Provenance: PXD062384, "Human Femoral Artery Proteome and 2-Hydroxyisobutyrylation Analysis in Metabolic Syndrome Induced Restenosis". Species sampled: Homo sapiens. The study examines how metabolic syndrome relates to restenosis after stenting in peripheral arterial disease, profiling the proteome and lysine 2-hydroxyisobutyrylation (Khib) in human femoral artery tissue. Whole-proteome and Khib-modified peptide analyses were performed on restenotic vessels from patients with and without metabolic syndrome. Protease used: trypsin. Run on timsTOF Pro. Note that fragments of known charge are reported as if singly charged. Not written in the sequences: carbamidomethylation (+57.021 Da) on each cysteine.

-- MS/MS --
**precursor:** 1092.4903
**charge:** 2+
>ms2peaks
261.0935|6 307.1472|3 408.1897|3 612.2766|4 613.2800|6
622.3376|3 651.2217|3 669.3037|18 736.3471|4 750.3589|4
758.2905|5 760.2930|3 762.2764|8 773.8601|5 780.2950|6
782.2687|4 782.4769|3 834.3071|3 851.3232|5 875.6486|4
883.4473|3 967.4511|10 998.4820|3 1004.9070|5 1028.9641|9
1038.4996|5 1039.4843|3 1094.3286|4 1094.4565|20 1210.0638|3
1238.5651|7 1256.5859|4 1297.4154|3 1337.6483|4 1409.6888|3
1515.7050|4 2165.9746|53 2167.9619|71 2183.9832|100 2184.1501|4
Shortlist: {"QHNCQFLCVNTIGGFTCK": "85%", "anything else": "15%"}
Calculated mass: 2182.9710 Da; Residues the ladder does not order: Q1-L7, C8-N10, T11-I12, G14-F15, C17-K18
Peak assignments: 307.1472 y2; 408.1897 y3; 612.2766 y5; 651.2217 b5-NH3; 669.3037 y6; 750.3589 y13-NH3++; 883.4473 y8; 1238.5651 y11-H2O; 1256.5859 y11; 1515.7050 b12; 2183.9832 precursor